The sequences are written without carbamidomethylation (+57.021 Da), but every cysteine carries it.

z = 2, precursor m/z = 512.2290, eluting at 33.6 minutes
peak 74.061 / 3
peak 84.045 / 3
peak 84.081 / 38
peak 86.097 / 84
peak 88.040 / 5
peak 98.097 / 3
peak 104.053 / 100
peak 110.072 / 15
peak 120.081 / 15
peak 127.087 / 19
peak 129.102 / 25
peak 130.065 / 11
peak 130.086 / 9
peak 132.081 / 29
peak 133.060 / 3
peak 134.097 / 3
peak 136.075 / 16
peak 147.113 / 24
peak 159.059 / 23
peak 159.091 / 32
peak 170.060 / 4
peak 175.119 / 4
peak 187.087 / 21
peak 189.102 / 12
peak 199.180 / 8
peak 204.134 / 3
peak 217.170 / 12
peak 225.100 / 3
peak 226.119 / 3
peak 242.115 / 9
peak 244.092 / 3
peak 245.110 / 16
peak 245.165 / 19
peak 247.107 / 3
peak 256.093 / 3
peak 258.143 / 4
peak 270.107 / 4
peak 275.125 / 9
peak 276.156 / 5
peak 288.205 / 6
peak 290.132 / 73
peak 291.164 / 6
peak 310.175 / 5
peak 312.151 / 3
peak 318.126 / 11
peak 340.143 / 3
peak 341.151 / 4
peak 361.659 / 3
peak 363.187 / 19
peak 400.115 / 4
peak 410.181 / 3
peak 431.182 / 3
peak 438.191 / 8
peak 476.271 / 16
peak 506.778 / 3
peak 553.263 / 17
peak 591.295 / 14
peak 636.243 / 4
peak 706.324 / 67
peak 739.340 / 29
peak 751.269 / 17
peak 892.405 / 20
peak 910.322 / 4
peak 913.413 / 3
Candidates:
#1 MWN(deam)DLSEK | near certain, 99%
Chemical formula: C44H66N10O16S
Calculated mass: 1022.4379 Da
Error: +5.4 ppm
Source protein: Nucleolar transcription factor 1 (UBTF, P17480)
Location: 444-451
Protein's organism: Homo sapiens
Neutral mass: 1022.443 Da
Residues the ladder does not order: none
Interpreted peaks: 84.045: imm. E-H2O, 84.081: imm. K-NH3, 86.097: imm. L/I, 88.040: imm. D, 104.053: imm. M, 129.102: y1-H2O, 130.086: y1-NH3, 147.113: y1, 159.091: imm. W, 258.143: y2-H2O, 276.156: y2, 290.132: a2, 318.126: b2, 363.187: y3, 438.191: y7-NH3 2+, 476.271: y4, 591.295: y5, 706.324: y6, 892.405: y7

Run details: The specimen is from Homo sapiens. Recorded for this sample: strain: LoVo. The protease here was trypsin. Fragmentation mode: HCD.